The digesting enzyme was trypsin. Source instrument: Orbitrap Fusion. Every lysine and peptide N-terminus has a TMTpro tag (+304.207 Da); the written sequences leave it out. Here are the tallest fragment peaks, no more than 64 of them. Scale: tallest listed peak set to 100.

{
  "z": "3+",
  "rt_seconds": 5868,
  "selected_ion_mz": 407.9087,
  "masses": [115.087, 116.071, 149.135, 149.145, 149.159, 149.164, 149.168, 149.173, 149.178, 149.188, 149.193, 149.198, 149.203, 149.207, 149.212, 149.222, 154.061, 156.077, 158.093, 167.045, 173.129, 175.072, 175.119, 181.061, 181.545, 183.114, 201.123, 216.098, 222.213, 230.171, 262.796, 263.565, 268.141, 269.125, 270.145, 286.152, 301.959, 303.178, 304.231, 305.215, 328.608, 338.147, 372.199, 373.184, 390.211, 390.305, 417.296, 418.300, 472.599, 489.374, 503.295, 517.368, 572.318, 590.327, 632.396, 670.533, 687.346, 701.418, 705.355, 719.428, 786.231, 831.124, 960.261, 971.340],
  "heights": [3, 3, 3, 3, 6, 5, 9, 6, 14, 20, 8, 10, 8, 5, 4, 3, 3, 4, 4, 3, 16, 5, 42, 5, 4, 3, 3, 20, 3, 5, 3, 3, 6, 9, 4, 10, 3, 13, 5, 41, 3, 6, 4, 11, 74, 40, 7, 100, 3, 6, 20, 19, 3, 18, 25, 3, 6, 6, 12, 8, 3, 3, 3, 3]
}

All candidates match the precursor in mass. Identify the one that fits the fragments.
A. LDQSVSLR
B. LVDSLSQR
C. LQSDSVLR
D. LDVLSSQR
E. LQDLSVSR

Candidate B.

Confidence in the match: 99%
Explained peaks: y1-NH3 = 158.093 | int(SL-CO) = 173.129 | y1 = 175.119 | int(SL-H2O) = 183.114 | int(SL) = 201.123 | int(SQ) = 216.098 | y2-NH3 = 286.152 | y2 = 303.178 | cleaved tag = 305.215 | y3-H2O = 372.199 | y3-NH3 = 373.184 | y3 = 390.211 | a1 = 390.305 | b1 = 418.300 | a2 = 489.374 | y4 = 503.295 | b2 = 517.368 | y5-H2O = 572.318 | y5 = 590.327 | b3 = 632.396 | y6-H2O = 687.346 | b4-H2O = 701.418 | y6 = 705.355 | b4 = 719.428